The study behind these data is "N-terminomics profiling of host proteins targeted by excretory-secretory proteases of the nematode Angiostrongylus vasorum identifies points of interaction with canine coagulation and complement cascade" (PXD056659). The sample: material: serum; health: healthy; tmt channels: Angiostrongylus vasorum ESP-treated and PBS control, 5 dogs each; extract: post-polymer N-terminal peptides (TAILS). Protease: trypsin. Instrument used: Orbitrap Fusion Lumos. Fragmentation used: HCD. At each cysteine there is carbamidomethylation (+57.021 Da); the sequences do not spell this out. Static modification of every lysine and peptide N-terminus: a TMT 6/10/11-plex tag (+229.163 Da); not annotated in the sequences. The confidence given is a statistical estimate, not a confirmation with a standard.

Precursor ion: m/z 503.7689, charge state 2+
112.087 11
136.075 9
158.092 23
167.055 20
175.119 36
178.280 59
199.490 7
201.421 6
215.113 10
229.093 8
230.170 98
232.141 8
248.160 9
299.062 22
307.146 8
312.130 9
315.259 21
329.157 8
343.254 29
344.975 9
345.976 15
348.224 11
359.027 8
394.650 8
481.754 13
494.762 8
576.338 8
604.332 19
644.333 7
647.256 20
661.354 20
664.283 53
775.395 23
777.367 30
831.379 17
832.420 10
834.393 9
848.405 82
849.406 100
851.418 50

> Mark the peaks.
175.119: y1 +R, 232.141: y2 +G, 664.283: y6, 343.254: b1 +I, 604.332: b3 +CT, 661.354: b4 +G, 775.395: b5 +N, 832.420: b6 +G, 158.092: y1-NH3, 215.113: y2-NH3, 329.157: y3-NH3, 647.256: y6-NH3, 315.259: a1, 576.338: a3, 494.762: precursor-H2O^2, 229.093: GNG internal, 112.087: imm(R-NH3), 230.170: whole tag

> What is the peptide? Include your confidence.
ICTGNGR
Estimated confidence: 0.98
Lower-ranked matches: none in contention

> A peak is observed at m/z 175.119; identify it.
m/z: 175.119 | Ion: y1 | Description: the last residue (R), charge 1+